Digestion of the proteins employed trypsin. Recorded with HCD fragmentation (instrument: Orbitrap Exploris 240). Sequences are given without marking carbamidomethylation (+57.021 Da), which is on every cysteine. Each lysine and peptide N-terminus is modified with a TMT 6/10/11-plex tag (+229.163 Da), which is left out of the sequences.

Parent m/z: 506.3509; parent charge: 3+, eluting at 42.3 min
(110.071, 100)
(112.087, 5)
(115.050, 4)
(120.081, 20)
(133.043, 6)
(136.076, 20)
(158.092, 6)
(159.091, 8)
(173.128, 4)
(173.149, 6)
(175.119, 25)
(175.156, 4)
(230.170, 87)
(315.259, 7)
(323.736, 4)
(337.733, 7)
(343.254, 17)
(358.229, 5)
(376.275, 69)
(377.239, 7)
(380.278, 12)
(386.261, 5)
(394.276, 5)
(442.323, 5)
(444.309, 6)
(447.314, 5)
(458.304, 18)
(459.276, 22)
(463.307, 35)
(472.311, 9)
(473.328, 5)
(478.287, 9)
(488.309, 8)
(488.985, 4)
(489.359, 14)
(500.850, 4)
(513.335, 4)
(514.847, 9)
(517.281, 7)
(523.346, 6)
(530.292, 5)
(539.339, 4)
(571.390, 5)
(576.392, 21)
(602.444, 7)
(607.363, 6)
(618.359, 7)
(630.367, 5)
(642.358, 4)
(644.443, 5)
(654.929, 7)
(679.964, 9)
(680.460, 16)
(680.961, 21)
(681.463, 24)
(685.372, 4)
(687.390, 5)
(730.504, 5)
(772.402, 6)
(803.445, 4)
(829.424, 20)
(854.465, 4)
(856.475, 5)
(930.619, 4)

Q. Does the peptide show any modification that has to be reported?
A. No modification to report.

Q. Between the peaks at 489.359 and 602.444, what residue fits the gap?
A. A gap of 113.085 fits leucine or isoleucine (L/I), residue mass 113.084.

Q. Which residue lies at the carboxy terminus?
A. Lysine, written K.

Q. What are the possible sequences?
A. KSIQIIK
Posterior probability: 99%

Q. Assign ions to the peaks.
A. y1 = 376.275, y2 = 489.359, y3 = 602.444, y4 = 730.504, y6 = 930.619, b2^2 = 337.733, b3^2 = 394.276, b4^2 = 458.304, b5^2 = 514.847, b6^2 = 571.390, tag ion = 230.170